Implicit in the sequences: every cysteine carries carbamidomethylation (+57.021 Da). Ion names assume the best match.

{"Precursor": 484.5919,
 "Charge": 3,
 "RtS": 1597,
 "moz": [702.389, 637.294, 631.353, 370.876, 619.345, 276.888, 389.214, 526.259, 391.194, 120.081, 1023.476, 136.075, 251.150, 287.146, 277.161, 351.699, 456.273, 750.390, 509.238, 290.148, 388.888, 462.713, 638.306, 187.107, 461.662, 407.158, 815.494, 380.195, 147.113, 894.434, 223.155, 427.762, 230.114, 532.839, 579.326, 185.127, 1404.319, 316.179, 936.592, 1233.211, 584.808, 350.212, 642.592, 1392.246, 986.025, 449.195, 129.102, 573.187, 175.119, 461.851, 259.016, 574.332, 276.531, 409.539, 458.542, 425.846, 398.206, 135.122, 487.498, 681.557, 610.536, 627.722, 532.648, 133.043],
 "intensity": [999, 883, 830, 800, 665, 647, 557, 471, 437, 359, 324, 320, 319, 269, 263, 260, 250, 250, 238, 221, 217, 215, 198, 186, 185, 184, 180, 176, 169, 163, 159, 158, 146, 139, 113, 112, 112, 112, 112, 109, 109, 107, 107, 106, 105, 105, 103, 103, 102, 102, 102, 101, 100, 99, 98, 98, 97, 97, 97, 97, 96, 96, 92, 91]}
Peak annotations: 175.12 is y1 +R | 290.15 is y2 +D | 389.21 is y3 +V | 631.35 is y4 +K(gg) | 316.18 is y4++ | 702.39 is y5 +A | 351.70 is y5++ | 251.15 is b2 +HL | 380.20 is b3 +E | 509.24 is b4 +E | 637.29 is b5 +Q | 750.39 is b6 +I | 223.16 is a2 | 638.31 is b5 isotope
Best hit: HLEEQIAK(gg)VDR - 0.99
Modified residues: a diglycine remnant of ubiquitin on K8 | Chemical formula: C61H102N20O21 | Calculated mass: 1450.7528 Da | Matched intensity: 36% | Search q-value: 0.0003 | Source protein: Kinetochore protein NDC80 homolog (NDC80, O14777) | Protein positions: 599-609 | Organism: Homo sapiens

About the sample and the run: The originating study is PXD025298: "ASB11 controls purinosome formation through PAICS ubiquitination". This one is from Homo sapiens. The sample: material: kidney cells; treatment: proteasome inhibitor MG132; dose: 1 mM; time: 16 hours; medium: SILAC DMEM with 10% dialyzed fetal bovine serum; extract: K-ε-GG ubiquitin remnant peptide enrichment; method: SILAC (heavy Arg10/Lys6 vs light), Orbitrap Elite; silac mix: ASB11 overexpression (heavy) vs empty vector (light). Protease for the digest: trypsin. MS2 fragmentation method: HCD.